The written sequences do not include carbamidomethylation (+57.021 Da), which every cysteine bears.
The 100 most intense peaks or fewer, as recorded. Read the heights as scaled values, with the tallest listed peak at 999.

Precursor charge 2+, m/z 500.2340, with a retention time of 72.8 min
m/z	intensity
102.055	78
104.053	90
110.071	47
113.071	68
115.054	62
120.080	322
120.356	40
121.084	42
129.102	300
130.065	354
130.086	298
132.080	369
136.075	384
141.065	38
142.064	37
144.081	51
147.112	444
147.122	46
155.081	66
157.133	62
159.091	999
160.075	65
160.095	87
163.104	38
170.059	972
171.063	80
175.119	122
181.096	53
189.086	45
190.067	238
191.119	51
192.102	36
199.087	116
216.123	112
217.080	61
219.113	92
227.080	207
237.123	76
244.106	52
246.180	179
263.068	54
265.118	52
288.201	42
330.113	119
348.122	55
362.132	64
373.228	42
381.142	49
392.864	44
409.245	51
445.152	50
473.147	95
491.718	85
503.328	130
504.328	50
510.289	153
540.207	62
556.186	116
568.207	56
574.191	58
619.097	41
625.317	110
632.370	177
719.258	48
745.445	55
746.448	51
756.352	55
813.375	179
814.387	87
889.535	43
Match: WGMDTYVK
Posterior probability: 99%
Elemental formula: C46H66N10O13S | Theoretical neutral mass: 998.4532 Da | Mass error: +0.3 ppm | Backbone bonds with an ion: 7 of 7 | Measured neutral mass: 998.453 Da
Peak labels: 104.053 (imm. M), 129.102 (y1-H2O), 130.086 (y1-NH3), 136.075 (imm. Y), 147.112 (y1), 159.091 (imm. W), 160.095 (imm. W isotope), 244.106 (b2), 246.180 (y2), 348.122 (MDT internal), 409.245 (y3), 491.718 (prec-NH3²⁺), 510.289 (y4), 625.317 (y5), 756.352 (y6), 813.375 (y7)

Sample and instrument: Digestion protease: trypsin. Which instrument and fragmentation? Q Exactive and HCD.